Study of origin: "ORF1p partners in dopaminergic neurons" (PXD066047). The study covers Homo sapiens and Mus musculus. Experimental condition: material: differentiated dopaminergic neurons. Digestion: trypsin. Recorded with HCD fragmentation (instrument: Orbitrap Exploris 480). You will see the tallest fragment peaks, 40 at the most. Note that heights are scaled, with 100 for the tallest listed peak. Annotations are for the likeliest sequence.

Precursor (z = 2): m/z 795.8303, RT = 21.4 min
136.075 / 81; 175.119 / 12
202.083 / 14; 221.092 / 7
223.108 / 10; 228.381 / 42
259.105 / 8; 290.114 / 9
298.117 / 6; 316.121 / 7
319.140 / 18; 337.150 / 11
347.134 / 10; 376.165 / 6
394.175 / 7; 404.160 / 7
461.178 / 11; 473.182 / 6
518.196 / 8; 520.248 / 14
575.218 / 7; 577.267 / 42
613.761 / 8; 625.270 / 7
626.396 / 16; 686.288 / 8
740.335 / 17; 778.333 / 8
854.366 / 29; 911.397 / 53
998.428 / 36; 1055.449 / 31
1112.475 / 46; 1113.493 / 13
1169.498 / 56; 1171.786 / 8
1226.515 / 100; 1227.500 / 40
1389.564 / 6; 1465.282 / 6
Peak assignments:
175.119: y1 +R
520.248: y6
577.267: y7 +G
740.335: y8 +Y
854.366: y10 +GG
911.397: y11 +G
998.428: y12 +S
1055.449: y13 +G
1112.475: y14 +G
1169.498: y15 +G
1226.515: y16 +G
613.761: y16++
1389.564: y17 +Y
202.083: b3 +GGS
686.288: y17-H2O++
347.134: b4-H2O
404.160: b5-H2O
461.178: b6-H2O
518.196: b7-H2O
575.218: b8-H2O
221.092: int. YG
259.105: int. GGGS
136.075: immonium Y
Suggested sequence: GGSYGGGGSGGGYGGGSGSR (prob. 99%)
Modifications: none
Formula: C62H91N23O27
Intensity explained: 74%
Bond coverage: 12 of 19
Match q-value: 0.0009
From protein: Keratin, type I cytoskeletal 9 (KRT9, P35527)
Taxon: Homo sapiens
Measured neutral mass: 1589.646 Da
Order not shown by the fragments: G1-S3, G15-S19